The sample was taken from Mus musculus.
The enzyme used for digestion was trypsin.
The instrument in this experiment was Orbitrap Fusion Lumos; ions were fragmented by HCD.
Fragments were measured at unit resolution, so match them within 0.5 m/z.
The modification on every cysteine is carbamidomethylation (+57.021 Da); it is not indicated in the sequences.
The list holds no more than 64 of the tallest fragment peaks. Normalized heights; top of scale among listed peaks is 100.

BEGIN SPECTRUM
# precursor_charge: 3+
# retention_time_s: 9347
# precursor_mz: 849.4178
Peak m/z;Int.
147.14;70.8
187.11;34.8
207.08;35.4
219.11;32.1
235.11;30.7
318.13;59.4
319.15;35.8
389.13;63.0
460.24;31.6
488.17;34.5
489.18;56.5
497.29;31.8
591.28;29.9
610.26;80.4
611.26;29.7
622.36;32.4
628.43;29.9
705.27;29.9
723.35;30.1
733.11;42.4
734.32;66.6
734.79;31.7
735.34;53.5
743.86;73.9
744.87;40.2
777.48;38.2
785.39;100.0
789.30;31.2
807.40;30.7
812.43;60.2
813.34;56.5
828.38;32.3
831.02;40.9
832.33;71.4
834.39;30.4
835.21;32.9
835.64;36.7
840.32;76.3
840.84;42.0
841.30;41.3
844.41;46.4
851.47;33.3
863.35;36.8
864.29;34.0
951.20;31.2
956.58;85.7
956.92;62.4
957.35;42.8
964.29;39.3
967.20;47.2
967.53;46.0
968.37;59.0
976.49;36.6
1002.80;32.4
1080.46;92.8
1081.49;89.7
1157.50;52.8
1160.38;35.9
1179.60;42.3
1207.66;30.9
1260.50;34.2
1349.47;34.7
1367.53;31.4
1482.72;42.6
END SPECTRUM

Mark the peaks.
147.14 = y1 | 319.15 = y3 | 610.26 = y5 | 723.35 = y6 | 967.53 = y8 | 1080.46 = y9 | 1179.60 = y10 | 1482.72 = y13 | 956.58 = y17²⁺ | 219.11 = b2 | 318.13 = b3 | 389.13 = b4 | 488.17 = b5 | 734.32 = b7 | 1367.53 = b13 | 705.27 = y6-H2O | 611.26 = y5 M+1

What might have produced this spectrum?
#1 AM(ox)VAVFVDNTSSEVLDELYQATK	0.99